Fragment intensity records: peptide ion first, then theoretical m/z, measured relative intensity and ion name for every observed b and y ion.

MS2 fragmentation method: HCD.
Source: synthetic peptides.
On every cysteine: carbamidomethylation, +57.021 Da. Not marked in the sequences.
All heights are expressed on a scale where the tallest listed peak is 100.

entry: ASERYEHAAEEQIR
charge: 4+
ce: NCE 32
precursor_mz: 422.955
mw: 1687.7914
m/z 144.605 h 1 annotation y2++
m/z 159.076 h 6 annotation b2
m/z 175.119 h 47 annotation y1
m/z 208.634 h 1 annotation y3++
m/z 288.203 h 51 annotation y2
m/z 291.800 h 1 annotation b7+++
m/z 315.479 h 1 annotation b8+++
m/z 368.667 h 1 annotation b6++
m/z 416.262 h 27 annotation y3
m/z 437.196 h 100 annotation b7++
m/z 444.220 h 4 annotation b4
m/z 467.901 h 1 annotation y11+++
m/z 472.715 h 59 annotation b8++
m/z 477.244 h 2 annotation y8++
m/z 505.567 h 3 annotation b13+++
m/z 508.233 h 35 annotation b9++
m/z 510.915 h 3 annotation y12+++
m/z 539.925 h 7 annotation y13+++
m/z 545.304 h 11 annotation y4
m/z 572.755 h 27 annotation b10++
m/z 607.283 h 3 annotation b5
m/z 637.276 h 14 annotation b11++
m/z 674.347 h 11 annotation y5
m/z 701.305 h 1 annotation b12++
m/z 736.326 h 20 annotation b6
m/z 745.384 h 13 annotation y6
m/z 816.421 h 8 annotation y7
m/z 873.385 h 10 annotation b7
m/z 944.422 h 3 annotation b8
m/z 1015.459 h 1 annotation b9
$$$$

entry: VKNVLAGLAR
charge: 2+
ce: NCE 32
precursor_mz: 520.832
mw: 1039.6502
m/z 175.119 h 6 annotation y1
m/z 228.171 h 21 annotation b2
m/z 246.156 h 2 annotation y2
m/z 342.214 h 15 annotation b3
m/z 359.240 h 1 annotation y3
m/z 416.262 h 15 annotation y4
m/z 441.282 h 6 annotation b4
m/z 471.298 h 35 annotation y9++
m/z 487.299 h 32 annotation y5
m/z 554.366 h 3 annotation b5
m/z 600.383 h 53 annotation y6
m/z 625.403 h 2 annotation b6
m/z 682.425 h 1 annotation b7
m/z 699.451 h 27 annotation y7
m/z 813.494 h 100 annotation y8
m/z 866.546 h 1 annotation b9
m/z 941.589 h 1 annotation y9
$$$$

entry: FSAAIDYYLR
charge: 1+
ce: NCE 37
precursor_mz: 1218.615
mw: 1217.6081
m/z 175.119 h 45 annotation y1
m/z 235.108 h 9 annotation b2
m/z 288.203 h 8 annotation y2
m/z 306.145 h 26 annotation b3
m/z 377.182 h 29 annotation b4
m/z 451.266 h 9 annotation y3
m/z 490.266 h 5 annotation b5
m/z 605.293 h 8 annotation b6
m/z 614.330 h 100 annotation y4
m/z 729.357 h 5 annotation y5
m/z 768.356 h 3 annotation b7
m/z 842.441 h 2 annotation y6
m/z 913.478 h 2 annotation y7
m/z 984.515 h 4 annotation y8
m/z 1071.547 h 3 annotation y9
$$$$

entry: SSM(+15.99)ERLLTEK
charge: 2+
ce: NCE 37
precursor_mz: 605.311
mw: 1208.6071
m/z 147.113 h 100 annotation y1
m/z 175.071 h 20 annotation b2
m/z 276.155 h 28 annotation y2
m/z 377.203 h 36 annotation y3
m/z 607.250 h 18 annotation b5
m/z 720.334 h 23 annotation b6
m/z 833.419 h 23 annotation b7
m/z 888.515 h 11 annotation y7
m/z 934.466 h 12 annotation b8
m/z 1063.509 h 19 annotation b9
$$$$

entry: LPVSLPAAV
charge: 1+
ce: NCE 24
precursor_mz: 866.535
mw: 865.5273
m/z 189.123 h 1 annotation y2
m/z 211.144 h 2 annotation b2
m/z 260.160 h 1 annotation y3
m/z 310.213 h 5 annotation b3
m/z 357.213 h 75 annotation y4
m/z 397.245 h 23 annotation b4
m/z 470.297 h 11 annotation y5
m/z 510.329 h 100 annotation b5
m/z 557.329 h 10 annotation y6
m/z 607.381 h 4 annotation b6
m/z 656.398 h 1 annotation y7
m/z 678.419 h 15 annotation b7
m/z 749.456 h 35 annotation b8
m/z 753.451 h 5 annotation y8
$$$$